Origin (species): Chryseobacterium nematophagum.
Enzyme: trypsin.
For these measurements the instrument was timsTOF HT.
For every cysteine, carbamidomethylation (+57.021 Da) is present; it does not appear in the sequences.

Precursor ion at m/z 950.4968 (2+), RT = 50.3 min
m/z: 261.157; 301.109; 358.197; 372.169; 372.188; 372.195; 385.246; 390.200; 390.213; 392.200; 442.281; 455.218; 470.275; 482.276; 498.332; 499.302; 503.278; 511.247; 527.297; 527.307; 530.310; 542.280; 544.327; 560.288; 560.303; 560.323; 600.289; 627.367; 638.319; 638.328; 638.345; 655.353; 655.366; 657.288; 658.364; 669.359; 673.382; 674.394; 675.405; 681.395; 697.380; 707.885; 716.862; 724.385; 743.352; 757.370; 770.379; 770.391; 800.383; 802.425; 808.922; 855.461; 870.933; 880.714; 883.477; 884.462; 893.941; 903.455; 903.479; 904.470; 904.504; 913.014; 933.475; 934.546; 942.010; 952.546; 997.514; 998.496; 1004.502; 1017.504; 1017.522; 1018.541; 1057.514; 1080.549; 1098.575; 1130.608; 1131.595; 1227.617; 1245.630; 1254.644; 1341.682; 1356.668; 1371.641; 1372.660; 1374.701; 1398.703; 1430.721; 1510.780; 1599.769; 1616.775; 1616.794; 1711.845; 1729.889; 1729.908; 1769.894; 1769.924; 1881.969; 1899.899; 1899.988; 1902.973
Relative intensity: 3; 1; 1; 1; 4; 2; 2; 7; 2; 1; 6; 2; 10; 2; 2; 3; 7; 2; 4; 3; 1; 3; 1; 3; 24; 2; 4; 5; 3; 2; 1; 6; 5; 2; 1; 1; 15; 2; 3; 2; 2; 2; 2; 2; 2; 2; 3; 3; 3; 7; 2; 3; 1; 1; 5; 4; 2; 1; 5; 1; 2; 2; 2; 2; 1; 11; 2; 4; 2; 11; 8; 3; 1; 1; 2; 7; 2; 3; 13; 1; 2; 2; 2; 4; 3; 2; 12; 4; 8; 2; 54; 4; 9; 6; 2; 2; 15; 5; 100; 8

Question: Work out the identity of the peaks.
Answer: 261.16 y2 +NK; 390.20 y3 +E; 503.28 y4 +L; 560.30 y5 +G; 673.38 y6 +I; 802.43 y7 +E; 903.48 y8 +T; 1017.52 y9 +N; 1130.61 y10 +I; 1245.63 y11 +D; 1430.72 y13 +GQ; 1616.79 y14 +W; 1729.89 y15 +I; 893.94 y16++ +G; 470.28 b4; 527.30 b5 +G; 655.35 b6 +Q; 770.38 b7 +D; 883.48 b8 +I; 997.51 b9 +N; 1098.58 b10 +T; 1227.62 b11 +E; 1510.78 b14 +IGL; 372.19 y3-H2O; 655.37 y6-H2O; 1356.67 y12-NH3; 1599.77 y14-NH3; 800.38 y14-NH3++; 1711.85 y15-H2O; 1769.89 y16-NH3; 638.33 b6-NH3; 1080.55 b10-H2O; 442.28 a4; 499.30 a5; 1899.99 prec; 372.17 WGQ internal

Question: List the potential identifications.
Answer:
- LGIWGQDINTEIGLENK 0.99

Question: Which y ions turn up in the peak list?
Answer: y2, y3, y4, y5, y6, y7, y8, y9, y10, y11, y13, y14, y15 and y16.